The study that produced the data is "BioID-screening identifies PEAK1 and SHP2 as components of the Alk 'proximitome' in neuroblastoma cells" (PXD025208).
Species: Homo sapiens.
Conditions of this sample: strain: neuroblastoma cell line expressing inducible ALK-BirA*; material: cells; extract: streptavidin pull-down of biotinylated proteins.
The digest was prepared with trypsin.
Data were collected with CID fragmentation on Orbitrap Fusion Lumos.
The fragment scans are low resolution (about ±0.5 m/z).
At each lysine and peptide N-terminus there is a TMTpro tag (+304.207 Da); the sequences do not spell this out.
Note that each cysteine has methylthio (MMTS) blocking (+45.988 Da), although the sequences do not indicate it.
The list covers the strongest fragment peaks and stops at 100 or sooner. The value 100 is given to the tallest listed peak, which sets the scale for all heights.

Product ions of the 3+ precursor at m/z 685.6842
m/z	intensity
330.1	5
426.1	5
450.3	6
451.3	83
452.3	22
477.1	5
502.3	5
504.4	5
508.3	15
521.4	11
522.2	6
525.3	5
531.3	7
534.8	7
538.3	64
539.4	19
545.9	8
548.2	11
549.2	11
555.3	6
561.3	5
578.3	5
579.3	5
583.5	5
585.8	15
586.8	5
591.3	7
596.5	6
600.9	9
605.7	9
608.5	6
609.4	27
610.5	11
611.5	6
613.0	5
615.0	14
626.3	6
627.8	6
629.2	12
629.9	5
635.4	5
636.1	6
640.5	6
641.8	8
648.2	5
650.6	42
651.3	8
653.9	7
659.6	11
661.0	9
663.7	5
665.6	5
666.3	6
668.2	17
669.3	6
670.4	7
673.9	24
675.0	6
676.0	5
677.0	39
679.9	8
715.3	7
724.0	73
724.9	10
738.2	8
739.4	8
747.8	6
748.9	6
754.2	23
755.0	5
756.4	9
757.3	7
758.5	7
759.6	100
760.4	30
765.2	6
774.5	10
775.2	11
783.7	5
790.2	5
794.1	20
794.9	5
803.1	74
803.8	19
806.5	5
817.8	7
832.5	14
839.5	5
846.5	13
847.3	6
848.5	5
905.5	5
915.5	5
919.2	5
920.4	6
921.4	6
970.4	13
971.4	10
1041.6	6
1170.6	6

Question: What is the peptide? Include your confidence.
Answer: TNDFGMAEEFASK
Est. probability: 0.99

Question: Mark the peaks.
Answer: y1 at 451.3, y1 M+1 at 452.3, b7^2 or y2-17 at 521.4, y2 at 538.3, y2 M+1 at 539.4, b8^2 at 585.8, y3 at 609.4, y3 M+1 at 610.5, b3 at 635.4, b9^2 at 650.6, p-18^3 at 679.9, b10^2 at 724.0, y4 at 756.4, b11^2 at 759.6, b12-18^2 at 794.1, b12^2 at 803.1, b5 at 839.5, b6 at 970.4, b6 M+1 at 971.4, b7 at 1041.6, b8 at 1170.6

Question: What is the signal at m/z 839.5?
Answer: The peak at m/z 839.5 is assigned to b5, which represents the first 5 residues (TNDFG), charge 1+.